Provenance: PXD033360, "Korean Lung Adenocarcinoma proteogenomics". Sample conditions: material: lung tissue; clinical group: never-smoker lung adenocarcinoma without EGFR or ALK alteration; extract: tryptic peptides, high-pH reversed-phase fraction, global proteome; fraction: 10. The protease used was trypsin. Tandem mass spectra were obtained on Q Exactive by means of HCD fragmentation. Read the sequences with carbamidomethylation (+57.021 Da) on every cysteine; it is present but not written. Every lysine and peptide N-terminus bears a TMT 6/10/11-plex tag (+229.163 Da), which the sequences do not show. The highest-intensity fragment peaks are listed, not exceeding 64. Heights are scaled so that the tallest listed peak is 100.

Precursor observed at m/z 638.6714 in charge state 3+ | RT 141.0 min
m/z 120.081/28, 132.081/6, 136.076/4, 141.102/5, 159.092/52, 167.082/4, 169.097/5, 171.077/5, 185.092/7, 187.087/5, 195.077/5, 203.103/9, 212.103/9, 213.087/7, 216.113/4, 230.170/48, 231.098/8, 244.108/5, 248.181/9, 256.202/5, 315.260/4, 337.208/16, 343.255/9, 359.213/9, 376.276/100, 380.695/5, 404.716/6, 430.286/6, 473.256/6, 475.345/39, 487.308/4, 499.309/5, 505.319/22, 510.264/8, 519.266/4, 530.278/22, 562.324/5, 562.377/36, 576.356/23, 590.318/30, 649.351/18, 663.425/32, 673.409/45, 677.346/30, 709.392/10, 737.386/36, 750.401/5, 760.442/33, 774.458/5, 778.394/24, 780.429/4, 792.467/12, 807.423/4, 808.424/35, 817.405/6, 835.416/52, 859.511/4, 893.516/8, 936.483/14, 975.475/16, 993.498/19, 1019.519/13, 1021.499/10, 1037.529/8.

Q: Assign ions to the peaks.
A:
376.276	y1
475.345	y2
562.377	y3
663.425	y4
792.467	y5
893.516	y6
359.213	b1
473.256	b2
530.278	b3
677.346	b4
778.394	b5
835.416	b6
1021.499	b7
774.458	y5-H2O
817.405	b6-H2O
649.351	a4
750.401	a5
807.423	a6
993.498	a7
203.103	int. TE-CO
213.087	int. TE-H2O
216.113	int. GW-CO
231.098	int. TE
244.108	int. GW
120.081	imm F
159.092	imm W
230.170	cleaved tag

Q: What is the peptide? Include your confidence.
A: ENGFTGWTETSVK
Match probability: 99%

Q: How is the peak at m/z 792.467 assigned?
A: Identity of m/z 792.467: y5 - the last 5 residues (ETSVK), charge 1+.

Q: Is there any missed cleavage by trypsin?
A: Count: 0.

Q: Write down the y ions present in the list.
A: y1, y2, y3, y4, y5 and y6.